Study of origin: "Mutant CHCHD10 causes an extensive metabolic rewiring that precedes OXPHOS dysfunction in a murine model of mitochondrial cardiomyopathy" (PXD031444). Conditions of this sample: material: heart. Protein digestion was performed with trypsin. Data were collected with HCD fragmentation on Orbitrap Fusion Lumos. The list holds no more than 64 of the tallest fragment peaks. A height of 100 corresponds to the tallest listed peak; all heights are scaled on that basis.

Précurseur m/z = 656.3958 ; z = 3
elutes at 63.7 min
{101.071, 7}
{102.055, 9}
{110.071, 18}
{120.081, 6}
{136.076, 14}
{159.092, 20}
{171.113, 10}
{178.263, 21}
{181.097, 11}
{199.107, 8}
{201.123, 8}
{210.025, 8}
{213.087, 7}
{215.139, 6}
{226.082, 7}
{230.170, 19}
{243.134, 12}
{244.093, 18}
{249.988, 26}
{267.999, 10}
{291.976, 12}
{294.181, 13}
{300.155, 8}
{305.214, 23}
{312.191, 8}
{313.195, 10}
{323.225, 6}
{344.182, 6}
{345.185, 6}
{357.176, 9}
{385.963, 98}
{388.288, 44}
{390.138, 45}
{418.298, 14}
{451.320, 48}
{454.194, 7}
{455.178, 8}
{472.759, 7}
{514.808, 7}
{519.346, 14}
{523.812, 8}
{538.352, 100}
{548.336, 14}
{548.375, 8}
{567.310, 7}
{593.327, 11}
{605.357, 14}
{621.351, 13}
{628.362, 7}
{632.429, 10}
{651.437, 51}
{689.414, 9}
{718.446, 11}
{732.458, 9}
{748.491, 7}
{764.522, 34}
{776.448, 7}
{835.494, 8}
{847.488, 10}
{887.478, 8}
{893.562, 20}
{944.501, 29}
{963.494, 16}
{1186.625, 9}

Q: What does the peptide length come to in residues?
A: 12 residues in total.

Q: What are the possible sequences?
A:
- QDLDK(+304.21)GLELISK(+304.21) (prob. 99%)

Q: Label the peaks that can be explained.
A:
451.320 y1
538.352 y2
651.437 y3
764.522 y4
893.562 y5
748.491 y8++
244.093 b2
357.176 b3
226.082 b2-H2O
454.194 b4-H2O
455.178 b4-NH3
887.478 b5-NH3
944.501 b6-NH3
472.759 b6-NH3++
1186.625 b8-NH3
593.327 b8-H2O++
101.071 a1
300.155 int(GLE)
605.357 int(DK(+304.21)G)
718.446 int(LDK(+304.21)G)
732.458 int(K(+304.21)GLE)
776.448 int(DLDK(+304.21))
102.055 Imm-E
305.214 whole tag

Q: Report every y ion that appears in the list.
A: y1, y2, y3, y4, y5 and y8.

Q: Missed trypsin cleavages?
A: The enzyme failed to cut after K5, giving a count of 1.

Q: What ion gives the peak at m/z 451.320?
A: m/z 451.320, ion y1, the last residue (K), charge 1+.

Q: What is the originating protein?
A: Mitochondrial import receptor subunit TOM70 (Tomm70, Q9CZW5), residues 528 to 539; the same sequence is also encoded elsewhere (other genes: 1).